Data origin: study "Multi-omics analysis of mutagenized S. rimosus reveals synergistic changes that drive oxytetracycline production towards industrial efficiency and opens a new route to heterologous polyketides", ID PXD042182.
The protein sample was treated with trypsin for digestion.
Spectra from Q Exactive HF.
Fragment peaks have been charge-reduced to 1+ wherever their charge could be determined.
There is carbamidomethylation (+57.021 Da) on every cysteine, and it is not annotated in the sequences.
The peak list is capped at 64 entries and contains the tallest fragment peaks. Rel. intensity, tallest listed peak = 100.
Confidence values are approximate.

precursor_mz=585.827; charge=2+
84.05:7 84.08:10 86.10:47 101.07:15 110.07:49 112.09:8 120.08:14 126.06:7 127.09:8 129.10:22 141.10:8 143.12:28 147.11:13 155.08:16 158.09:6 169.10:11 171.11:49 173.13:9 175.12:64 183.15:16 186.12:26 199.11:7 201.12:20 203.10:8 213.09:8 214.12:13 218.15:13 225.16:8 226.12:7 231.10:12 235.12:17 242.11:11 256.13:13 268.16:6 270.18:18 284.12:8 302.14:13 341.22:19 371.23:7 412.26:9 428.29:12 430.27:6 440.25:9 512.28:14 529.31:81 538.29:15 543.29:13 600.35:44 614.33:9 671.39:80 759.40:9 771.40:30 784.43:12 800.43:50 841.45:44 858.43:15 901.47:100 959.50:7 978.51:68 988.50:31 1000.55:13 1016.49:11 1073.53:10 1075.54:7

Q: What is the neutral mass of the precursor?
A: Neutral mass: 1169.639 Da; formula: (m/z − 1.00728) × 2.

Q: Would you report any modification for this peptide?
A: Nope.

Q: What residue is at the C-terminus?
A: R, arginine.

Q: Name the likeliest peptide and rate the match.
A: GLVTEAAPGTVR, very strong, 99%

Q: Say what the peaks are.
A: y1+ 175.12 | y5+ 529.31 | y6+ 600.35 | y7+ 671.39 | y8+ 800.43 | y9+ 901.47 | y10+ 1000.55 | b2+ 171.11 | b3+ 270.18 | b4+ 371.23 | y1-NH3+ 158.09 | y5-NH3+ 512.28 | a2+ 143.12 | int PG-CO 127.09 | int AP-CO 141.10 | int PG 155.08 | int AP 169.10 | int VT-CO 173.13 | int VT 201.12 | int TE-CO 203.10 | int TE-H2O 213.09 | int APG 226.12 | int TE 231.10 | int PGT 256.13 | int TEA-H2O 284.12 | int TEA 302.14 | immonium E-H2O 84.05 | immonium L/I 86.10 | immonium R-NH3 112.09

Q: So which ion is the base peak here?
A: The signal at m/z 901.47 is annotated y9+: the last 9 residues (TEAAPGTVR), charge 1+.

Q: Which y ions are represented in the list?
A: y1, y5, y6, y7, y8, y9 and y10.

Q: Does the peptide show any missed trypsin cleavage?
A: Missed sites: 0.